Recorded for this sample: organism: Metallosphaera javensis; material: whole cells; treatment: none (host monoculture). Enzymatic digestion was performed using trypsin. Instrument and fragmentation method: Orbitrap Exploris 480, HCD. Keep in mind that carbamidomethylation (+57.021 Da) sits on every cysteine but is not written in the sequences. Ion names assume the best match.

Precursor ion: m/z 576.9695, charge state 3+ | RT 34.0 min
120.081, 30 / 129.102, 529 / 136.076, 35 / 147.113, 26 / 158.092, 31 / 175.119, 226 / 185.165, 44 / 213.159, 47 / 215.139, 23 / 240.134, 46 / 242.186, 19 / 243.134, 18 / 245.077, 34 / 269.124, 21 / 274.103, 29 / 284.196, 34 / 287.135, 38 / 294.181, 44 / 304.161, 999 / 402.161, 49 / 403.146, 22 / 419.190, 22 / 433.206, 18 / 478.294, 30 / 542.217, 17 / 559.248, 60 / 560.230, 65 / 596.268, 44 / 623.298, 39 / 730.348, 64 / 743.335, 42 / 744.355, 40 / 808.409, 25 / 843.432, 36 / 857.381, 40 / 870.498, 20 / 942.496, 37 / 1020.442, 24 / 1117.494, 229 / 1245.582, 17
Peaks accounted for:
* 175.119 = y1+
* 304.161 = y2+
* 433.206 = y3+
* 596.268 = y4+
* 743.335 = y5+
* 857.381 = y6+
* 1020.442 = y7+
* 1117.494 = y8+
* 559.248 = y8++
* 1245.582 = y9+
* 623.298 = y9++
* 744.355 = y11++
* 808.409 = y12++
* 242.186 = b2+
* 158.092 = y1-NH3+
* 287.135 = y2-NH3+
* 215.139 = int. LE-CO
* 243.134 = int. LE
* 120.081 = immonium F
* 136.076 = immonium Y
Interpretation: IKLEKPYNFYEER
Assignment confidence: 0.99
Molecular formula: C81H121N19O23 | Precursor mass error: -0.9 ppm | Share of listed intensity explained: 62% | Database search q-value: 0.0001 | Stretches of unproven order: L3-E4